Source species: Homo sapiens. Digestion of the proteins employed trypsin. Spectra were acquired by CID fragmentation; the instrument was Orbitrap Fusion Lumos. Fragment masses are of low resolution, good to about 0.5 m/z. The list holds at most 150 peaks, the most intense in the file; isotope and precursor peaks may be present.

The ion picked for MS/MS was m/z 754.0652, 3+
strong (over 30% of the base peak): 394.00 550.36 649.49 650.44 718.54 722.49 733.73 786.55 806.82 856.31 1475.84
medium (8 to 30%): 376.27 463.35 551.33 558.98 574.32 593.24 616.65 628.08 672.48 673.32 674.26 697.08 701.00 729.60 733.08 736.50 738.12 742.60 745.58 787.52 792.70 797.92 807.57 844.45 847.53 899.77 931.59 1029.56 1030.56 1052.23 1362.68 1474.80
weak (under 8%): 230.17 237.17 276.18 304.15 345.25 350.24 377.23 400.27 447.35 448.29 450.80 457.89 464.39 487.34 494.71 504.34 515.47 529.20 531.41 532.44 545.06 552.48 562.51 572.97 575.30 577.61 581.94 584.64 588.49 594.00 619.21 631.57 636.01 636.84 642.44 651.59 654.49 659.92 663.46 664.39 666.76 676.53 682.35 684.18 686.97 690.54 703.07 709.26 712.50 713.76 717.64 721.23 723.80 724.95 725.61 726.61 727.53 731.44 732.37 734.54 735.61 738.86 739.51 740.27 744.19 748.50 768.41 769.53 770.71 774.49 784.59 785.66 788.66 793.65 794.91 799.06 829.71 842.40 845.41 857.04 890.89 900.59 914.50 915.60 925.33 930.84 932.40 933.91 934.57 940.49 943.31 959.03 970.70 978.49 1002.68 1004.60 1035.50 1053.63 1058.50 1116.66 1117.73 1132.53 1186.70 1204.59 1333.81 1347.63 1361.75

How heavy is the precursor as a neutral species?
2259.174 Da, i.e. (m/z − 1.00728) × 3.

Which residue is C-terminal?
It is lysine (K).

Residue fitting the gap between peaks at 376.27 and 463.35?
The distance between the peaks is 87.08, which fits the residue mass of serine (S), 87.03.

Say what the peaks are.
376.27 y(1) +K[TMT6plex] | 463.35 y(2) +S | 550.36 y(3) +S | 649.49 y(4) +V | 786.55 y(5) +H | 970.70 y(7) +AL | 616.65 y(10)²⁺ +SSS | 844.45 y(14)²⁺ | 345.25 b(1) +[TMT6plex]-D | 574.32 b(3) +ND | 673.32 b(4) +V | 914.50 b(6) +IQ | 1029.56 b(7) +D | 1116.66 b(8) +S | 558.98 b(8)²⁺ | 1361.75 b(11) +SSA | 806.82 b(13)²⁺ +LH | 856.31 b(14)²⁺ +V | 593.24 b(9)-H2O²⁺ | 672.48 b(11)-H2O²⁺ | 394.00 y(5)²⁺ or b(5)²⁺ | 738.12 y(12)²⁺ or b(12)²⁺ | 899.77 b(15)²⁺ or y(6) | 1474.80 y(12) or b(12) | 377.23 y(1) M+1 | 464.39 y(2) M+1 | 551.33 y(3) M+1 | 575.30 b(3) M+1 | 650.44 y(4) M+1 | 787.52 y(5) M+1 | 915.60 b(6) M+1 | 1030.56 b(7) M+1

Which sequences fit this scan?
[TMT6plex]-DNDVIQDSSSALHVSSK[TMT6plex]
Estimated confidence: 99%